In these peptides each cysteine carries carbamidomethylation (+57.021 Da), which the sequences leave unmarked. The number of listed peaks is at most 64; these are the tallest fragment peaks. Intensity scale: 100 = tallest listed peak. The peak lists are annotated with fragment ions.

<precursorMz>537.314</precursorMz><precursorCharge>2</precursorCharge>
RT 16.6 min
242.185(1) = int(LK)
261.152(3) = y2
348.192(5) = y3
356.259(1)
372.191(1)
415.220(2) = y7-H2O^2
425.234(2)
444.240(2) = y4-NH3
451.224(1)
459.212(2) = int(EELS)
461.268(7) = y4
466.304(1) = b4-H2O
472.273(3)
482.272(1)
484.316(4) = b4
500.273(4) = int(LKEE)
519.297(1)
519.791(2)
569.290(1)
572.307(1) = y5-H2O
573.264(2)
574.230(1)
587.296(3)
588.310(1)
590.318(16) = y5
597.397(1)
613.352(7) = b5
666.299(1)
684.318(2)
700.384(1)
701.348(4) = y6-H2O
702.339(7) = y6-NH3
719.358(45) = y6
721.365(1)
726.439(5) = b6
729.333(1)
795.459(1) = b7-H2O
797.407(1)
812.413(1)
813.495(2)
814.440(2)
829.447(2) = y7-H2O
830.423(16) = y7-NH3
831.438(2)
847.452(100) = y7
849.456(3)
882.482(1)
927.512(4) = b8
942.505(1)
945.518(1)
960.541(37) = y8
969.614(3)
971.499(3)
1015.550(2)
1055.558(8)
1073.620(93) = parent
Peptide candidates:
* LLKEELSNK	near certain, 99%
Mods: none | Calculated mass: 1072.6128 Da | Cleavages seen: 8 of 8 | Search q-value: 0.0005 | From protein: ATP synthase subunit b (atpF, A5FL32) | Protein positions: 141-149 | Taxon: Flavobacterium johnsoniae | Measured neutral mass: 1072.613 Da | Order taken from the database: none

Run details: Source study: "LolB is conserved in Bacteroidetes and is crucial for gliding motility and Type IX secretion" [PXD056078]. Sample source (organism): Flavobacterium johnsoniae. Proteolysis: trypsin. The instrument was timsTOF Pro.